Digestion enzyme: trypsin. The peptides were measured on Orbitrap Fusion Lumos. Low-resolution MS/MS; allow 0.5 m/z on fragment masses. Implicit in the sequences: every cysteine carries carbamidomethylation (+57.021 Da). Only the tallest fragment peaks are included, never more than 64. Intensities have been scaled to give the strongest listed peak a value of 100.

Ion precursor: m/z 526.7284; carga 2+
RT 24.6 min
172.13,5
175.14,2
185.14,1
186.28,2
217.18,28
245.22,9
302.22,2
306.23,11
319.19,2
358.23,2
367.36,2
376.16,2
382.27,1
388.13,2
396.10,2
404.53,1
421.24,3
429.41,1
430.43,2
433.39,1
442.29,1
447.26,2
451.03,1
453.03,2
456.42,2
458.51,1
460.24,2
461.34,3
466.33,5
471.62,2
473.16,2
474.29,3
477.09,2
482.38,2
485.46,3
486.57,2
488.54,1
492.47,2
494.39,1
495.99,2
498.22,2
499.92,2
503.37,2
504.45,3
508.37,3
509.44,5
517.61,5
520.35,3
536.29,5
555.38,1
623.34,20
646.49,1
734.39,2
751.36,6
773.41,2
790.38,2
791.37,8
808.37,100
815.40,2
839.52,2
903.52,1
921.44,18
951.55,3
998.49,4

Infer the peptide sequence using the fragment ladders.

Precursor m/z 526.7284, charge 2+, neutral mass 1051.442 Da.

In the y series, reading runs from the C-terminus and begins at water plus a proton (19.018):
y2 306.23: +287.21 = maybe M + R, or T + W; order not shown
y3 421.24: +115.01 = D
y4 536.29: +115.05 = D
y5 623.34: +87.05 = S
y6 751.36: +128.02 = K/Q
y7 808.37: +57.01 = G
y8 921.44: +113.07 = L/I
End of the y ladder to MH+: 131.01 = M

Start at 1.007 (a proton) and follow the b series from the N-terminus:
b2 245.22: +244.21 = maybe D + E, or F + P, or L/I + M, or M(+15.99) + P; order not shown
b3 302.22: +57.00 = G

Result: MLG(K/Q)SDD[gap 287.21], incomplete where a mass is shown. Any L could be I.

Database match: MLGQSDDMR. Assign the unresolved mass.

287.21 Da is MR, whose residues add up to 287.142.
Its calculated mass is 1051.443 Da, and the precursor gives 1051.442.

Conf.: confident, 99%
Annotated peaks:
  217.18 a2
  245.22 b2
  302.22 b3
  306.23 y2
  421.24 y3
  461.34 y8²⁺
  536.29 y4
  623.34 y5
  734.39 y6-NH3
  751.36 y6
  791.37 y7-NH3
  808.37 y7
  921.44 y8